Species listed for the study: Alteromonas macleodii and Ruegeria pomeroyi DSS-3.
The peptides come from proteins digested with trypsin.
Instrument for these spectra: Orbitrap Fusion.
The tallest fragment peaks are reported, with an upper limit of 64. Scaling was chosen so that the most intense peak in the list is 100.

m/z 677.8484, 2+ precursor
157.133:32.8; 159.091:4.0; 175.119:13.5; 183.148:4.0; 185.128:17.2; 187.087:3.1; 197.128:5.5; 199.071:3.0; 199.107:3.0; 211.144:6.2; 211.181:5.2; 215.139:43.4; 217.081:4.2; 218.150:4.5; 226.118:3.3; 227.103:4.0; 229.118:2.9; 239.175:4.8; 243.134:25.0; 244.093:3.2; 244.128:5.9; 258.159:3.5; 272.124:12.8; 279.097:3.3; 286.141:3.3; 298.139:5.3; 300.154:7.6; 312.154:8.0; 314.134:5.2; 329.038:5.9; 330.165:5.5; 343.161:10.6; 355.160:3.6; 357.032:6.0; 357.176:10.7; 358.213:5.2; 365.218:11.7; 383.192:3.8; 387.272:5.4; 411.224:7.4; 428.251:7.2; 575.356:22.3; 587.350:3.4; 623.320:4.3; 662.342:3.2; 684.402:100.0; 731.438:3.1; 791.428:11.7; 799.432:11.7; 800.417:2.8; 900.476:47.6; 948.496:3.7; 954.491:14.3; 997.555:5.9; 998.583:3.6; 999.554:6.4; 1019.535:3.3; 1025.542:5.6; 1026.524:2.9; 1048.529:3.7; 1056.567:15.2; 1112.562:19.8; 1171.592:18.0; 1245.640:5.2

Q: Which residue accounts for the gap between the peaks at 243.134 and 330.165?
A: Delta = 87.031; match: serine (S) (residue mass 87.032).

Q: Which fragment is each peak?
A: a2 = 215.139 | b2 = 243.134 | y5 = 575.356 | y10 = 1112.562 | y8 = 954.491 | y7 = 791.428 | y3 = 365.218 | b3-H2O = 312.154 | b3 = 330.165 | int. PLF = 358.213 | int. DTP = 314.134 | y2 = 218.150 | b4-H2O = 383.192

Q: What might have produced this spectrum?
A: LESAYDTPLFAK (prob. 99%)

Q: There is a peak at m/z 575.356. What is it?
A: The peak at m/z 575.356 comes from y5, that is, the last 5 residues (PLFAK), charge 1+.

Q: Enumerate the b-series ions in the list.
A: b2 and b3.

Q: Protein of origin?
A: Transcriptional regulator, LysR family (SPO2202, Q5LRC7, Ruegeria pomeroyi), residues 41 to 52.